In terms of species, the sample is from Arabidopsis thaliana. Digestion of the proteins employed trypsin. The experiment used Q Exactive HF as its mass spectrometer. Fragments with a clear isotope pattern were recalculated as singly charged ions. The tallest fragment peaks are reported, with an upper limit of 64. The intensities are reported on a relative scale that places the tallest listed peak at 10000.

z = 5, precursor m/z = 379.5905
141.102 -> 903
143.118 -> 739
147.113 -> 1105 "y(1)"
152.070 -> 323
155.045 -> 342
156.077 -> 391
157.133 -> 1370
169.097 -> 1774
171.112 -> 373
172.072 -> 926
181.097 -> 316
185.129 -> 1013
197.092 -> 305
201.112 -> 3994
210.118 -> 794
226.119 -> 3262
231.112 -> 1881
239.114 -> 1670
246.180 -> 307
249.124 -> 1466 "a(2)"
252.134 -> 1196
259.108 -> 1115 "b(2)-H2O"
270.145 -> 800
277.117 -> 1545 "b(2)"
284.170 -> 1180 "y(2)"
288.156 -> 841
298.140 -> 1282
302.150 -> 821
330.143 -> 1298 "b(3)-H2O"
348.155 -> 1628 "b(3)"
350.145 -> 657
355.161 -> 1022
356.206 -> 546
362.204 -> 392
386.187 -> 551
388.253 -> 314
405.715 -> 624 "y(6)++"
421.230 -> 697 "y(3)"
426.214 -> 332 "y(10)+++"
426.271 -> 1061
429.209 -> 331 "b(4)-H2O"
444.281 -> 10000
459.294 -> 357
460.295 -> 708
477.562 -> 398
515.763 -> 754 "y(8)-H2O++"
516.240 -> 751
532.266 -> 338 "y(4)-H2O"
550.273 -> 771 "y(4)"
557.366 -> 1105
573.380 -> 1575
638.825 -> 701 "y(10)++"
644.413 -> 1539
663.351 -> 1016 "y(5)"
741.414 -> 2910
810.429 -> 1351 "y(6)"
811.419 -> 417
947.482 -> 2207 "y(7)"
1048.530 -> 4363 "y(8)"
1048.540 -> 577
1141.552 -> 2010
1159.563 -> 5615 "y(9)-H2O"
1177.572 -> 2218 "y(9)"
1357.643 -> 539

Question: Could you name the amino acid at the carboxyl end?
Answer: K, that is, lysine.

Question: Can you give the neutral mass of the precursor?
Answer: Applying (m/z − 1.00728) × 5 yields 1892.916 Da.

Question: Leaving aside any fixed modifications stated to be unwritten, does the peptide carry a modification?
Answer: No modification to report.

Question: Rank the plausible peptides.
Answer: EFAVGNVETHFIEHHK
Conf.: secure

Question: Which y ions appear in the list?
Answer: y1, y2, y3, y4, y5, y6, y7, y8, y9 and y10.

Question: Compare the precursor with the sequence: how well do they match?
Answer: Expected m/z 379.5907; deviation -0.4 ppm.